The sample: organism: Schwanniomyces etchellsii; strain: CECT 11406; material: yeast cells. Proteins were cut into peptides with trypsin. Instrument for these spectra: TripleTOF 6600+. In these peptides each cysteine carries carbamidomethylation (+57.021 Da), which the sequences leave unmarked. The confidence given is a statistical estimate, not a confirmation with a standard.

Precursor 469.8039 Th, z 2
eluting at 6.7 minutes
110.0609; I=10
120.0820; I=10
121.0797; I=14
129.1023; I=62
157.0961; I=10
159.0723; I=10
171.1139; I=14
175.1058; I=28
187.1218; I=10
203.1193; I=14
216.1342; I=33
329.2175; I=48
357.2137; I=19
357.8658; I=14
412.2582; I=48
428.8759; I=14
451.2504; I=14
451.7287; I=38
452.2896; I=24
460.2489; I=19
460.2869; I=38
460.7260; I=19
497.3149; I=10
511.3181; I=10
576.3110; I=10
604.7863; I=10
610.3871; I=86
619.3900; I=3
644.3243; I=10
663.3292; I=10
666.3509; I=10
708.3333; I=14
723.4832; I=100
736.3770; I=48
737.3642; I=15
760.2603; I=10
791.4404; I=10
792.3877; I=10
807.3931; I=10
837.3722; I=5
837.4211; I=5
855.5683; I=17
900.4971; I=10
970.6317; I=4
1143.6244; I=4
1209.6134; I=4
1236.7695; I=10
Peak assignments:
y4	412.2582
y5 +V	511.3181
y6 +V	610.3871
y7 +I	723.4832
b2 +SK	216.1342
b3 +I	329.2175
y1-H2O	129.1023
First choice: SKIVVPPAK
ID confidence: 0.95
Modified residues: none | Formula: C44H79N11O11 | Calculated mass: 937.5961 Da | Mass error: -3.0 ppm | Intensity explained: 41% | Bonds covered: 4 of 8 | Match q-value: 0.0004 | Neutral mass: 937.593 Da | Stretches of unproven order: S1-K2, P6-K9